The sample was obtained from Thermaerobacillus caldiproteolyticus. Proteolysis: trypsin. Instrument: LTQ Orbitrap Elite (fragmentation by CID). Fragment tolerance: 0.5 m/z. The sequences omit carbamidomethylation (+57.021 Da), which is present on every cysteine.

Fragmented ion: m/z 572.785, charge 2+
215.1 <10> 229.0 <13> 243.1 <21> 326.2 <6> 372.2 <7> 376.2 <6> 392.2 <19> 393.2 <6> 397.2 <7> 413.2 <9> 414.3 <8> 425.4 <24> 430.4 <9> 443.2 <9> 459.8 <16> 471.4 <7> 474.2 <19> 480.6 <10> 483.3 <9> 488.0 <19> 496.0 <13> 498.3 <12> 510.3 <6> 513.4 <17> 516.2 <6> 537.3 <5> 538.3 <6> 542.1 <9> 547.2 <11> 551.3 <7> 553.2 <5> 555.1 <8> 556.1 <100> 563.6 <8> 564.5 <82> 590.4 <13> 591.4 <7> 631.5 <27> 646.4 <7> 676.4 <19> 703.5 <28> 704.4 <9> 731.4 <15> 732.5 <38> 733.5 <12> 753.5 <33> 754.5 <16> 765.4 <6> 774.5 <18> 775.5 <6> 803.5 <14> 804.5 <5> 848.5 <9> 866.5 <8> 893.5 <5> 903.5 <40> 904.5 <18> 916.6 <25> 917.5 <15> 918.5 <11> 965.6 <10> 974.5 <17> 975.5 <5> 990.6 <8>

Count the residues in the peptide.
Peptide length = 10 residues.

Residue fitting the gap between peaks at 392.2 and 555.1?
A difference of 162.9 is observed; it matches tyrosine (Y), residue mass 163.1.

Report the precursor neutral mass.
1143.555 Da [(m/z − 1.00728) × 2].

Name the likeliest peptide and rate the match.
NNYYTLAGTK, confident, 98%

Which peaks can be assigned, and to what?
376.2: y4
590.4: y6
753.5: y7
916.6: y8
229.0: b2
392.2: b3
555.1: b4
471.4: y5-H2O
537.3: b4-H2O
538.3: b4-NH3
393.2: b3 iso1
591.4: y6 iso1
754.5: y7 iso1
917.5: y8 iso1

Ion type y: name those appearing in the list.
y4, y6, y7 and y8.